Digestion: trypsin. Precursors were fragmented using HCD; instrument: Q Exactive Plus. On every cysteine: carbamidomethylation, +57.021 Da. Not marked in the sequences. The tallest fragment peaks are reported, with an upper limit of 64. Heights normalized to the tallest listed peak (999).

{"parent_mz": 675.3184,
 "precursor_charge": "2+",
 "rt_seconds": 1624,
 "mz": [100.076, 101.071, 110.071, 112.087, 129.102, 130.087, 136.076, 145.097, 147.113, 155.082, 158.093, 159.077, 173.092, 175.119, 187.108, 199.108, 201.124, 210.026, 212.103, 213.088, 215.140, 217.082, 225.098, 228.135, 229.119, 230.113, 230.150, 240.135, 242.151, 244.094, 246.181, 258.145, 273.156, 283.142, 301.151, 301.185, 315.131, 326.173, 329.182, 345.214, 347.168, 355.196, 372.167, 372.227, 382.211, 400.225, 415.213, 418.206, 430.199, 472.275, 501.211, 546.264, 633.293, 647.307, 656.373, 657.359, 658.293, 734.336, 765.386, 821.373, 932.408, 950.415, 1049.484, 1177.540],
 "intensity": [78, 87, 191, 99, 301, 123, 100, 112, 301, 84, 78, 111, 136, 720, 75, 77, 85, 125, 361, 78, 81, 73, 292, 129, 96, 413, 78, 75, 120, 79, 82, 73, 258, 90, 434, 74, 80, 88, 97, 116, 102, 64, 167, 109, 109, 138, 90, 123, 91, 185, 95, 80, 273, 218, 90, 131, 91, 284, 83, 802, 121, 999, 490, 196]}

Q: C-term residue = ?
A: R, arginine.

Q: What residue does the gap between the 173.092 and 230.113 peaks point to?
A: The two peaks differ by 57.021; this matches glycine (G), residue mass 57.021.

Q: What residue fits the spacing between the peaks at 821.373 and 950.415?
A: The residue mass of glutamate (E) is 129.043, which matches the gap of 129.042.

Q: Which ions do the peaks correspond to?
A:
175.119: y1 +R
347.168: y3 +GD
418.206: y4 +A
546.264: y5 +Q
633.293: y6 +S
734.336: y7 +T
821.373: y8 +S
950.415: y9 +E
1049.484: y10 +V
1177.540: y12 +GA
173.092: b2 +AT
230.113: b3 +G
301.151: b4 +A
158.093: y1-NH3
932.408: y9-H2O
155.082: b2-H2O
212.103: b3-H2O
283.142: b4-H2O
382.211: b5-H2O
145.097: a2
273.156: a4
159.077: int TG
201.124: int VE-CO
217.082: int ES
228.135: int GAV
229.119: int VE
244.094: int AGD
329.182: int TGAV
101.071: imm. Q
112.087: imm. R-NH3

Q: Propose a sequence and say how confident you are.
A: ATGAVESTSQAGDR
Conf.: 0.99

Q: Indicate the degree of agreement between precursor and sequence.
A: The calculated m/z is 675.3182, so the error is +0.3 ppm.

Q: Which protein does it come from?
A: Protein kinase C and casein kinase substrate in neurons protein 1 (Pacsin1, Q61644), residues 328 to 341.

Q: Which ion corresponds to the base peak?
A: m/z 950.415: y9, the last 9 residues (ESTSQAGDR), charge 1+.